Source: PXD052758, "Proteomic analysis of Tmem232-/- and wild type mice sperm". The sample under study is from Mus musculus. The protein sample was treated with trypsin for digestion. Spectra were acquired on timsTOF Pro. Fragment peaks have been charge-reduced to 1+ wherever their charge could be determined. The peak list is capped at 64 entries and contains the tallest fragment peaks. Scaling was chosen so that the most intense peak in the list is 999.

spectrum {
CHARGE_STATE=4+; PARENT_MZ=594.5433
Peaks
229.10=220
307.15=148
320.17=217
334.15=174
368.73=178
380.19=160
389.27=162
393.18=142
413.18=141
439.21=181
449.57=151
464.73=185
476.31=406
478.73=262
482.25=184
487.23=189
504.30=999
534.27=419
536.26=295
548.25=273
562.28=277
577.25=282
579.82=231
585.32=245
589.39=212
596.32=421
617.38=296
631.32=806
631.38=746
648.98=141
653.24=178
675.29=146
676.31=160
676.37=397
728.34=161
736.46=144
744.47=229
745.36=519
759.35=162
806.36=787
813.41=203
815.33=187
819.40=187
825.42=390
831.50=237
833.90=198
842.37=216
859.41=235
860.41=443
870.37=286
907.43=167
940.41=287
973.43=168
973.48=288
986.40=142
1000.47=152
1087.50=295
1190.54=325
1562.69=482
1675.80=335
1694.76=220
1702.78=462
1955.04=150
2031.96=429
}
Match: IRPHIFFDDQM[+15.9949]FHIESAQK
ID confidence: 60%
Peak assignments: 476.31: a4 | 504.30: b4 | 562.28: y5 | 589.39: a5 | 617.38: b5 | 806.36: y13^2+ | 842.37: b13-NH3^2+ | 907.43: b14^2+ | 1694.76: y14-CH4SO